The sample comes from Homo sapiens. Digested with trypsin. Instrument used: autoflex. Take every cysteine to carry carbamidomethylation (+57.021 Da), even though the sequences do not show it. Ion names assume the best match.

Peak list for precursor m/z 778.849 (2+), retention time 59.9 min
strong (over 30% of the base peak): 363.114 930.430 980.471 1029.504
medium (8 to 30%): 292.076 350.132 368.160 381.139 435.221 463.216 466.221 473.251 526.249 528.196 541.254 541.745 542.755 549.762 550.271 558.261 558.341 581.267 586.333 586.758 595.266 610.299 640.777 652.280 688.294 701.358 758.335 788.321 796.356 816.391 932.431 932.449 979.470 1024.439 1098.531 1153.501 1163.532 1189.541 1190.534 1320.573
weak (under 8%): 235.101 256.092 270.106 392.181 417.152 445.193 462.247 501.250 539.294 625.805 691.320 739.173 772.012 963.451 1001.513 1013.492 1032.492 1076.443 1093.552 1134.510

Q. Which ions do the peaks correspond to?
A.
* 368.160 = y3
* 528.196 = y4
* 473.251 = b4
* 586.333 = b5
* 701.358 = b6
* 816.391 = b7
* 930.430 = b8
* 1029.504 = b9
* 1189.541 = b10
* 595.266 = b10++
* 1320.573 = b11
* 586.758 = b10-NH3++
* 652.280 = b11-NH3++
* 558.341 = a5
* 363.114 = internal CMA
* 1190.534 = b10 isotope

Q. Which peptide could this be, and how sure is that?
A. KICALDDNVCMAF 0.99

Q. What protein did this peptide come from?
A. Proteasome subunit alpha type-7 (PSMA7, O14818), residues 61 to 73.